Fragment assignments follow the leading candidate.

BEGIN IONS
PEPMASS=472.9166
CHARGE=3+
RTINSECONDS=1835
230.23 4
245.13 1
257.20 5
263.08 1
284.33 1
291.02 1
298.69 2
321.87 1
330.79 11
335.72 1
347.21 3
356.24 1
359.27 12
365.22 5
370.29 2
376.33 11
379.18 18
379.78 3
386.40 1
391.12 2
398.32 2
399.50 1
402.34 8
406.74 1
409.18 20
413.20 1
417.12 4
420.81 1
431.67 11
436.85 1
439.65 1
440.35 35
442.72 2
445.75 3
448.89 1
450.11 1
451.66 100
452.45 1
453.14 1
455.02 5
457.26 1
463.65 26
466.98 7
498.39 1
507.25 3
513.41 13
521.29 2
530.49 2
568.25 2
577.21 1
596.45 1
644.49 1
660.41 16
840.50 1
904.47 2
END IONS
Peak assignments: 376.33 -> y1, 513.41 -> y2, 257.20 -> y2^2+, 359.27 -> b1, 330.79 -> y3^2+ or b3^2+, 379.18 -> y4^2+ or b4^2+, 660.41 -> y3 or b3, 466.98 -> parent-18^3+
Peptide call: [+229.1629]-EDWPM[+15.9949]HK[+229.1629]
Match confidence: 0.99
PTMs: a TMT 6/10/11-plex tag on the N-terminus, oxidation on M5 and a TMT 6/10/11-plex tag on K7
Calculated mass: 1415.7273 Da
Error: +0.5 ppm
Matched intensity: 25%
Backbone bonds with an ion: 3 of 6
From protein: N-lysine methyltransferase SMYD2 (SMYD2, Q9NRG4)
Location: 81-87
Taxon: Homo sapiens
Observed mass: 1415.728 Da
Order taken from the database: D2-M5

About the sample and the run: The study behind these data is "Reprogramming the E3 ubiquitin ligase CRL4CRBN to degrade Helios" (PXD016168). Sample from Homo sapiens. Enzyme: trypsin. The fragmentation method was CID, and the measurements were made on Orbitrap Fusion Lumos. Fragment m/z values are accurate only to about 0.5.